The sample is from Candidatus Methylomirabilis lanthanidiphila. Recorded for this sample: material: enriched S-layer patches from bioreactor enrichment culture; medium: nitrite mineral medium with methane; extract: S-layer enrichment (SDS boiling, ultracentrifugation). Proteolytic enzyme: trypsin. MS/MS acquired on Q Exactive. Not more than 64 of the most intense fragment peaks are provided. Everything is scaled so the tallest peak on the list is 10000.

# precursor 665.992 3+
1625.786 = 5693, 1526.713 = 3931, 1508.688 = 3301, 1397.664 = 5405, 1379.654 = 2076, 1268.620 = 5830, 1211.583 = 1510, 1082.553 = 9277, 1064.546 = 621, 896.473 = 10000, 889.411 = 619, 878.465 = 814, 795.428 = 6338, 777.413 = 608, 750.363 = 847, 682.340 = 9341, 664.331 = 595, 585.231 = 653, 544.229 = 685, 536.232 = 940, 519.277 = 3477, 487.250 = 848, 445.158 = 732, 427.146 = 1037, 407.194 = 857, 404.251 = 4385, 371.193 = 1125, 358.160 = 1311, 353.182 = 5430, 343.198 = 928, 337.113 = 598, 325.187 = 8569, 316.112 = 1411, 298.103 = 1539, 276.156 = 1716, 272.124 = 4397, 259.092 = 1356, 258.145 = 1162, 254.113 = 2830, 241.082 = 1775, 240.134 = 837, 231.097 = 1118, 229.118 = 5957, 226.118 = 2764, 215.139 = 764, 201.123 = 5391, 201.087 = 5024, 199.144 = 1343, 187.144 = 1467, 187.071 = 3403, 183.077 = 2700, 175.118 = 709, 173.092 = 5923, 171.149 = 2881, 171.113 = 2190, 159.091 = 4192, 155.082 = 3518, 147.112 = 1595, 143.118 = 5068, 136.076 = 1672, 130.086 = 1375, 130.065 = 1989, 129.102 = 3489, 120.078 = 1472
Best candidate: EAAVVEEGEWTIYDKEK - near certain
Explained intensity: 86%; Bonds covered: 15 of 16; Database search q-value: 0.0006; Protein: Nitric-oxide reductase (MELA_02434, A0A564ZL33); Location: 783-799; Taxon: Candidatus Methylomirabilis; Observed mass: 1994.954 Da
Fragment matches: 896.473 [y7], 682.340 [y5], 1082.553 [y8], 795.428 [y6], 229.118 [VE internal], 173.092 [a2], 1268.620 [y10], 1625.786 [y13], 353.182 [b4-H2O], 1397.664 [y11], 201.123 [VE-CO internal], 143.118 [AV-CO internal], 201.087 [b2], 272.124 [b3], 404.251 [y3], 159.091 [immonium W], 1526.713 [y12], 129.102 [y1-H2O], 519.277 [y4], 187.071 [EG internal], 1508.688 [y12-H2O], 171.149 [VV-CO internal], 254.113 [b3-H2O], 183.077 [b2-H2O], 171.113 [AV internal], 1379.654 [y11-H2O], 241.082 [EE-H2O internal], 276.156 [y2], 136.076 [immonium Y], 147.112 [y1], 298.103 [EEG-H2O internal], 1211.583 [y9], 187.144 [TI-CO internal], 316.112 [EEG internal], 130.086 [y1-NH3], 259.092 [EE internal], 199.144 [VV internal], 358.160 [VEE internal], 258.145 [y2-H2O], 371.193 [b4], 231.097 [EE-CO internal], 536.232 [YDKE internal], 343.198 [a4], 407.194 [YDK internal], 878.465 [y7-H2O], 215.139 [TI internal], 445.158 [EEGE internal], 1064.546 [y8-H2O], 777.413 [y6-H2O], 664.331 [y5-H2O]